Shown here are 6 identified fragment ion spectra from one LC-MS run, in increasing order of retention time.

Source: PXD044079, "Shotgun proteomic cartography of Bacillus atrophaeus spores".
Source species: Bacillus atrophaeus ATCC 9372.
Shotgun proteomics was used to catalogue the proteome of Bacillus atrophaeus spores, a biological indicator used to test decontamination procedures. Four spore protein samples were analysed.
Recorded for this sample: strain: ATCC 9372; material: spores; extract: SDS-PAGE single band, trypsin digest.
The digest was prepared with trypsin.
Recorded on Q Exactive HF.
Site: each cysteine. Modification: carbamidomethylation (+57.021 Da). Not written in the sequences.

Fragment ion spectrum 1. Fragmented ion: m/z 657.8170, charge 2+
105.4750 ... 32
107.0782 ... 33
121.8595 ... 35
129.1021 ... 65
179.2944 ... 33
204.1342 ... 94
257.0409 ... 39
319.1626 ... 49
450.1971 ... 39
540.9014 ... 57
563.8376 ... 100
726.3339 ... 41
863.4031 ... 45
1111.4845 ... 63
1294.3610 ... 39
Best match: KGEHHYIMDGK (prob. 90%)
Peak assignments:
105.4750 ... 32 "?"
107.0782 ... 33 "?"
121.8595 ... 35 "?"
129.1021 ... 65 "y1-H2O"
179.2944 ... 33 "?"
204.1342 ... 94 "y2"
257.0409 ... 39 "?"
319.1626 ... 49 "y3"
450.1971 ... 39 "y4"
540.9014 ... 57 "?"
563.8376 ... 100 "?"
726.3339 ... 41 "y6"
863.4031 ... 45 "y7"
1111.4845 ... 63 "b9"
1294.3610 ... 39 "?"

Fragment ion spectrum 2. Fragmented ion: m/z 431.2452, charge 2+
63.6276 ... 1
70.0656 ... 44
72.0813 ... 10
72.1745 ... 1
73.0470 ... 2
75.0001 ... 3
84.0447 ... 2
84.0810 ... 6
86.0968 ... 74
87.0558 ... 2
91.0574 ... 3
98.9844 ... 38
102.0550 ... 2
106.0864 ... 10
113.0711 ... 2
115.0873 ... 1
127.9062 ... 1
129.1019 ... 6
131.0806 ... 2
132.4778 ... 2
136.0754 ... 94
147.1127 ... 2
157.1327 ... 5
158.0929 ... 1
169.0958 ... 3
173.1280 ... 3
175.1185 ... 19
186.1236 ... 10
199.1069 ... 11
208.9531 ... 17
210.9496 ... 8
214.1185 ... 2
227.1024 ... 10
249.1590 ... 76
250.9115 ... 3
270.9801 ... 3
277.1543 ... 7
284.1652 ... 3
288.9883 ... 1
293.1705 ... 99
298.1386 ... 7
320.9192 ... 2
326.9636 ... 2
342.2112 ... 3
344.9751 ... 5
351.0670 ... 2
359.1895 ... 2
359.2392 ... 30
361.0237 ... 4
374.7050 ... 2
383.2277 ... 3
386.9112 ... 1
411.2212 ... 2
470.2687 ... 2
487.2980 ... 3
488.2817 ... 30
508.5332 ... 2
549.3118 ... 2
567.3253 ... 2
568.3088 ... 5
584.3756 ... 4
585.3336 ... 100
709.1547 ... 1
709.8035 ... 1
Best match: LYPEAIR (prob. 99%)
Peak assignments:
63.6276 ... 1 "?"
70.0656 ... 44 "immonium P"
72.0813 ... 10 "?"
72.1745 ... 1 "?"
73.0470 ... 2 "?"
75.0001 ... 3 "?"
84.0447 ... 2 "immonium E-H2O"
84.0810 ... 6 "?"
86.0968 ... 74 "immonium L/I"
87.0558 ... 2 "?"
91.0574 ... 3 "?"
98.9844 ... 38 "?"
102.0550 ... 2 "immonium E"
106.0864 ... 10 "?"
113.0711 ... 2 "?"
115.0873 ... 1 "?"
127.9062 ... 1 "?"
129.1019 ... 6 "?"
131.0806 ... 2 "?"
132.4778 ... 2 "?"
136.0754 ... 94 "immonium Y"
147.1127 ... 2 "?"
157.1327 ... 5 "?"
158.0929 ... 1 "y1-NH3"
169.0958 ... 3 "?"
173.1280 ... 3 "?"
175.1185 ... 19 "y1"
186.1236 ... 10 "?"
199.1069 ... 11 "internal PE-CO"
208.9531 ... 17 "?"
210.9496 ... 8 "?"
214.1185 ... 2 "?"
227.1024 ... 10 "internal PE"
249.1590 ... 76 "a2"
250.9115 ... 3 "?"
270.9801 ... 3 "?"
277.1543 ... 7 "b2"
284.1652 ... 3 "y5-H2O^2"
288.9883 ... 1 "?"
293.1705 ... 99 "y5^2"
298.1386 ... 7 "internal PEA"
320.9192 ... 2 "?"
326.9636 ... 2 "?"
342.2112 ... 3 "y3-NH3"
344.9751 ... 5 "?"
351.0670 ... 2 "?"
359.1895 ... 2 "?"
359.2392 ... 30 "y3"
361.0237 ... 4 "?"
374.7050 ... 2 "y6^2"
383.2277 ... 3 "?"
386.9112 ... 1 "?"
411.2212 ... 2 "internal PEAI"
470.2687 ... 2 "y4-H2O"
487.2980 ... 3 "?"
488.2817 ... 30 "y4"
508.5332 ... 2 "?"
549.3118 ... 2 "?"
567.3253 ... 2 "y5-H2O"
568.3088 ... 5 "y5-NH3"
584.3756 ... 4 "?"
585.3336 ... 100 "y5"
709.1547 ... 1 "?"
709.8035 ... 1 "?"

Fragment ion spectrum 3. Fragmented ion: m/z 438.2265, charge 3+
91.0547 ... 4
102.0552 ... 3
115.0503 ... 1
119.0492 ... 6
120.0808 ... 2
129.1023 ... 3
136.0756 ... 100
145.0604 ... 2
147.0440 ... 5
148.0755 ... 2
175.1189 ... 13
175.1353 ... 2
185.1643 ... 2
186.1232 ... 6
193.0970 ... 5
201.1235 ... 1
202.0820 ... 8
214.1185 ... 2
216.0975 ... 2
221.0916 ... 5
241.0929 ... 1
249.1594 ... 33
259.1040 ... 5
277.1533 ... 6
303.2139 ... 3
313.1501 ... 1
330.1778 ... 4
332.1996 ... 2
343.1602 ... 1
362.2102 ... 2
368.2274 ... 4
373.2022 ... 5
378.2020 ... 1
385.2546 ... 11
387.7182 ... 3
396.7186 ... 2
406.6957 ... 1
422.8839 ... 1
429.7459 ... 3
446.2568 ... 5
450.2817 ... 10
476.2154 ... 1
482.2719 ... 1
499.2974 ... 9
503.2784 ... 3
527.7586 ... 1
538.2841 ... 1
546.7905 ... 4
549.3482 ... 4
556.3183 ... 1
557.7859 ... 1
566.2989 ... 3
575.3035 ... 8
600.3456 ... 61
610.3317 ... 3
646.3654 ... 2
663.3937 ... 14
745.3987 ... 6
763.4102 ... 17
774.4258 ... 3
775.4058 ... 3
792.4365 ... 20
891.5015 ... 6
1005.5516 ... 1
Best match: YGSNVENVFKR (prob. 99%)
Peak assignments:
91.0547 ... 4 "?"
102.0552 ... 3 "immonium E"
115.0503 ... 1 "?"
119.0492 ... 6 "?"
120.0808 ... 2 "immonium F"
129.1023 ... 3 "?"
136.0756 ... 100 "immonium Y"
145.0604 ... 2 "internal GS"
147.0440 ... 5 "?"
148.0755 ... 2 "?"
175.1189 ... 13 "y1"
175.1353 ... 2 "?"
185.1643 ... 2 "?"
186.1232 ... 6 "internal NV-CO"
193.0970 ... 5 "a2"
201.1235 ... 1 "?"
202.0820 ... 8 "internal SN"
214.1185 ... 2 "internal NV"
216.0975 ... 2 "?"
221.0916 ... 5 "b2"
241.0929 ... 1 "internal GSN-H2O"
249.1594 ... 33 "?"
259.1040 ... 5 "internal GSN"
277.1533 ... 6 "?"
303.2139 ... 3 "y2"
313.1501 ... 1 "?"
330.1778 ... 4 "?"
332.1996 ... 2 "y5^2"
343.1602 ... 1 "internal NVE"
362.2102 ... 2 "?"
368.2274 ... 4 "?"
373.2022 ... 5 "?"
378.2020 ... 1 "?"
385.2546 ... 11 "?"
387.7182 ... 3 "y6-H2O^2"
396.7186 ... 2 "y6^2"
406.6957 ... 1 "?"
422.8839 ... 1 "?"
429.7459 ... 3 "?"
446.2568 ... 5 "y7^2"
450.2817 ... 10 "y3"
476.2154 ... 1 "?"
482.2719 ... 1 "?"
499.2974 ... 9 "?"
503.2784 ... 3 "y8^2"
527.7586 ... 1 "?"
538.2841 ... 1 "y9-NH3^2"
546.7905 ... 4 "y9^2"
549.3482 ... 4 "y4"
556.3183 ... 1 "?"
557.7859 ... 1 "?"
566.2989 ... 3 "y10-H2O^2"
575.3035 ... 8 "y10^2"
600.3456 ... 61 "?"
610.3317 ... 3 "?"
646.3654 ... 2 "y5-NH3"
663.3937 ... 14 "y5"
745.3987 ... 6 "?"
763.4102 ... 17 "?"
774.4258 ... 3 "y6-H2O"
775.4058 ... 3 "y6-NH3"
792.4365 ... 20 "y6"
891.5015 ... 6 "y7"
1005.5516 ... 1 "y8"
Likely also present: LYTNPLR, 2+, precursor 438.75. Ions: b2 277.1533, b3 378.2020, y3 385.2546, y4 499.2974, y5 600.3456, y6 763.4102

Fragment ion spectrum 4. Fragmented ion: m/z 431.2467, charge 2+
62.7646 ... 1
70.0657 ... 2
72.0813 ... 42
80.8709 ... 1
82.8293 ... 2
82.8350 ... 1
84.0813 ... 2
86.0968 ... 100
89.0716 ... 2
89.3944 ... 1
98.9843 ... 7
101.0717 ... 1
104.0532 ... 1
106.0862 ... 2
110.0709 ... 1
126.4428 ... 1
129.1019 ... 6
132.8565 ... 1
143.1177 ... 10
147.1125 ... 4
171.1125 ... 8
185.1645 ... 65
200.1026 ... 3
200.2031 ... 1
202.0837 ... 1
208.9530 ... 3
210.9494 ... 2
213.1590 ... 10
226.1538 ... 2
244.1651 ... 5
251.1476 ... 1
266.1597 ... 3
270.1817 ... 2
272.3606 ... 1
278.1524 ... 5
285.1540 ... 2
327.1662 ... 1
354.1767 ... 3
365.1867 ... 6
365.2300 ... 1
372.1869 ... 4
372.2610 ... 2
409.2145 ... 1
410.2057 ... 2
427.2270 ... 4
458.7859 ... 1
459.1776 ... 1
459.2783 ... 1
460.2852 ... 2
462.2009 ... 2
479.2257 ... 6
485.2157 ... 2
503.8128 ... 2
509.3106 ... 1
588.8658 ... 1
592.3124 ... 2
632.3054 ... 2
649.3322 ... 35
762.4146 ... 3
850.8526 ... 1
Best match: VIGINSMK (prob. 99%)
Peak assignments:
62.7646 ... 1 "?"
70.0657 ... 2 "?"
72.0813 ... 42 "immonium V"
80.8709 ... 1 "?"
82.8293 ... 2 "?"
82.8350 ... 1 "?"
84.0813 ... 2 "immonium K-NH3"
86.0968 ... 100 "immonium L/I"
89.0716 ... 2 "?"
89.3944 ... 1 "?"
98.9843 ... 7 "?"
101.0717 ... 1 "?"
104.0532 ... 1 "immonium M"
106.0862 ... 2 "?"
110.0709 ... 1 "?"
126.4428 ... 1 "?"
129.1019 ... 6 "y1-H2O"
132.8565 ... 1 "?"
143.1177 ... 10 "internal IG-CO"
147.1125 ... 4 "y1"
171.1125 ... 8 "internal IG"
185.1645 ... 65 "a2"
200.1026 ... 3 "?"
200.2031 ... 1 "?"
202.0837 ... 1 "internal NS"
208.9530 ... 3 "?"
210.9494 ... 2 "?"
213.1590 ... 10 "b2"
226.1538 ... 2 "?"
244.1651 ... 5 "?"
251.1476 ... 1 "?"
266.1597 ... 3 "?"
270.1817 ... 2 "b3"
272.3606 ... 1 "?"
278.1524 ... 5 "y2"
285.1540 ... 2 "internal GIN"
327.1662 ... 1 "?"
354.1767 ... 3 "?"
365.1867 ... 6 "y3"
365.2300 ... 1 "?"
372.1869 ... 4 "internal GINS"
372.2610 ... 2 "?"
409.2145 ... 1 "?"
410.2057 ... 2 "?"
427.2270 ... 4 "?"
458.7859 ... 1 "?"
459.1776 ... 1 "?"
459.2783 ... 1 "?"
460.2852 ... 2 "?"
462.2009 ... 2 "y4-NH3"
479.2257 ... 6 "y4"
485.2157 ... 2 "?"
503.8128 ... 2 "?"
509.3106 ... 1 "?"
588.8658 ... 1 "?"
592.3124 ... 2 "y5"
632.3054 ... 2 "y6-NH3"
649.3322 ... 35 "y6"
762.4146 ... 3 "y7"
850.8526 ... 1 "?"

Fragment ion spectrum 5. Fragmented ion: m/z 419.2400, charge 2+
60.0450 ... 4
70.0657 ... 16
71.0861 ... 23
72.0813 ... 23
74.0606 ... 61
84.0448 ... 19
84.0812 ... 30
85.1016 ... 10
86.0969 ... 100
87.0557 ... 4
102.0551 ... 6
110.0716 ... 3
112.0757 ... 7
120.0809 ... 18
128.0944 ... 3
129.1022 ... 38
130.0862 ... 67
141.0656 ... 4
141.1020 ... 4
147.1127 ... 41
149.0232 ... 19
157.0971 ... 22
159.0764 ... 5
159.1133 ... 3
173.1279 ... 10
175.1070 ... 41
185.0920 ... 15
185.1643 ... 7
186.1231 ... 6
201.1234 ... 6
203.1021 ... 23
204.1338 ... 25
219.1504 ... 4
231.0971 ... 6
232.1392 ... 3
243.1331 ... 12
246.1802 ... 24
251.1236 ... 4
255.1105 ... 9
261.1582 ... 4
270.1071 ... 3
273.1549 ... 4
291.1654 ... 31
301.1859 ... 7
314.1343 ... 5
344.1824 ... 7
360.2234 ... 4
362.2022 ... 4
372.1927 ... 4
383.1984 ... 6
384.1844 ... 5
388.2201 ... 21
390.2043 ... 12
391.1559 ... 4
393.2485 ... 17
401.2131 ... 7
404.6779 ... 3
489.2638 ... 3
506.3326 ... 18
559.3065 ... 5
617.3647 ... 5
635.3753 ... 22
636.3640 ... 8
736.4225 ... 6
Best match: TTELFVK (prob. 99%)
Peak assignments:
60.0450 ... 4 "?"
70.0657 ... 16 "?"
71.0861 ... 23 "?"
72.0813 ... 23 "immonium V"
74.0606 ... 61 "a1"
84.0448 ... 19 "immonium E-H2O"
84.0812 ... 30 "immonium K-NH3"
85.1016 ... 10 "?"
86.0969 ... 100 "immonium L/I"
87.0557 ... 4 "?"
102.0551 ... 6 "immonium E"
110.0716 ... 3 "?"
112.0757 ... 7 "?"
120.0809 ... 18 "immonium F"
128.0944 ... 3 "?"
129.1022 ... 38 "y1-H2O"
130.0862 ... 67 "y1-NH3"
141.0656 ... 4 "?"
141.1020 ... 4 "?"
147.1127 ... 41 "y1"
149.0232 ... 19 "?"
157.0971 ... 22 "?"
159.0764 ... 5 "?"
159.1133 ... 3 "?"
173.1279 ... 10 "?"
175.1070 ... 41 "a2"
185.0920 ... 15 "b2-H2O"
185.1643 ... 7 "?"
186.1231 ... 6 "?"
201.1234 ... 6 "?"
203.1021 ... 23 "b2"
204.1338 ... 25 "?"
219.1504 ... 4 "?"
231.0971 ... 6 "internal TE"
232.1392 ... 3 "?"
243.1331 ... 12 "internal EL"
246.1802 ... 24 "y2"
251.1236 ... 4 "?"
255.1105 ... 9 "?"
261.1582 ... 4 "internal LF"
270.1071 ... 3 "?"
273.1549 ... 4 "?"
291.1654 ... 31 "?"
301.1859 ... 7 "?"
314.1343 ... 5 "b3-H2O"
344.1824 ... 7 "internal TEL"
360.2234 ... 4 "?"
362.2022 ... 4 "?"
372.1927 ... 4 "internal ELF-H2O"
383.1984 ... 6 "?"
384.1844 ... 5 "?"
388.2201 ... 21 "?"
390.2043 ... 12 "internal ELF"
391.1559 ... 4 "?"
393.2485 ... 17 "y3"
401.2131 ... 7 "?"
404.6779 ... 3 "?"
489.2638 ... 3 "?"
506.3326 ... 18 "y4"
559.3065 ... 5 "?"
617.3647 ... 5 "y5-H2O"
635.3753 ... 22 "y5"
636.3640 ... 8 "?"
736.4225 ... 6 "y6"

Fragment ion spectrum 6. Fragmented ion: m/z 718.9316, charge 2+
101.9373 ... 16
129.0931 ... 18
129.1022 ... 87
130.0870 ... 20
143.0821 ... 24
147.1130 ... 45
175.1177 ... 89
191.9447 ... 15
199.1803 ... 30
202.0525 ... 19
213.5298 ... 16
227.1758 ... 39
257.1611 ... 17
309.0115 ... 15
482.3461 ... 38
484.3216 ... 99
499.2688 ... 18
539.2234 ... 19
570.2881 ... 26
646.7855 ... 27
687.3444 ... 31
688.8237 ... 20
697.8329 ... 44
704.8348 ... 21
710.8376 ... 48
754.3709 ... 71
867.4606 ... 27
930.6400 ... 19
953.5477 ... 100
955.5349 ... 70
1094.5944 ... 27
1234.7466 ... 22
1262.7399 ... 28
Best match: ILVRPSGTEPLVR (prob. 90%)
Peak assignments:
101.9373 ... 16 "?"
129.0931 ... 18 "?"
129.1022 ... 87 "?"
130.0870 ... 20 "?"
143.0821 ... 24 "?"
147.1130 ... 45 "?"
175.1177 ... 89 "y1"
191.9447 ... 15 "?"
199.1803 ... 30 "a2"
202.0525 ... 19 "?"
213.5298 ... 16 "?"
227.1758 ... 39 "b2"
257.1611 ... 17 "y2-NH3"
309.0115 ... 15 "?"
482.3461 ... 38 "b4"
484.3216 ... 99 "y4"
499.2688 ... 18 "?"
539.2234 ... 19 "?"
570.2881 ... 26 "?"
646.7855 ... 27 "?"
687.3444 ... 31 "?"
688.8237 ... 20 "?"
697.8329 ... 44 "?"
704.8348 ... 21 "?"
710.8376 ... 48 "?"
754.3709 ... 71 "?"
867.4606 ... 27 "?"
930.6400 ... 19 "?"
953.5477 ... 100 "b9"
955.5349 ... 70 "y9"
1094.5944 ... 27 "y10-NH3"
1234.7466 ... 22 "a12"
1262.7399 ... 28 "b12"